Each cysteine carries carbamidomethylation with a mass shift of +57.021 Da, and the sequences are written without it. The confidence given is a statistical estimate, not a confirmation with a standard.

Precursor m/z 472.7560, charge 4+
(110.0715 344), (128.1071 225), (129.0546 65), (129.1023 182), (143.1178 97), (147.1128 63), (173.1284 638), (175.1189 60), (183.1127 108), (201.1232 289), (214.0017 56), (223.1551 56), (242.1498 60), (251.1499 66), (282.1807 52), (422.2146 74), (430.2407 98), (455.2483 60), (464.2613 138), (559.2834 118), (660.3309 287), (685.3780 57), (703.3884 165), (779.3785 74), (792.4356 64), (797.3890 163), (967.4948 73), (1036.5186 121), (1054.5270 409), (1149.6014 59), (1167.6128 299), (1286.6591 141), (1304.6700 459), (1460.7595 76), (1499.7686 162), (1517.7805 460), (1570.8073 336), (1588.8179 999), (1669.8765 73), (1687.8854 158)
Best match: VTVAGGVHISGLHTESAPR
Certainty: 0.99
Calculated monoisotopic mass: 1886.9963 Da
Share of listed intensity explained: 85%
Bonds covered: 13 of 18
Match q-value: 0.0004
Species: Homo sapiens
Neutral mass: 1886.995 Da
Residues whose order the peaks leave open: V1-T2, G6-V7, G11-L12, S16-P18
Identified fragments:
1588.8179,y16
173.1284,a2
1517.7805,y15
1304.6700,y12
1054.5270,y10
110.0715,Imm-H
1570.8073,y16-H2O
1167.6128,y11
201.1232,b2
660.3309,y6
703.3884,b8-H2O
797.3890,y7
1499.7686,y15-H2O
1687.8854,y17
1286.6591,y12-H2O
1036.5186,y10-H2O
559.2834,y5
183.1127,b2-H2O
430.2407,y4
1460.7595,y14
779.3785,y7-H2O
1669.8765,y17-H2O
967.4948,y9
251.1499,int HI
175.1189,y1
1149.6014,y11-H2O
223.1551,int HI-CO
282.1807,b3-H2O

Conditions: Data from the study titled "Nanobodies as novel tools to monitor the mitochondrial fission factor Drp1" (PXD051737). The sample was prepared from Homo sapiens. The sample: strain: U2OS; material: cell lysate pull-down (bound fraction); extract: nanotrap immunoprecipitation. The digestion used trypsin. Note that the instrument was Q Exactive HF. Note that fragments of known charge are reported as if singly charged.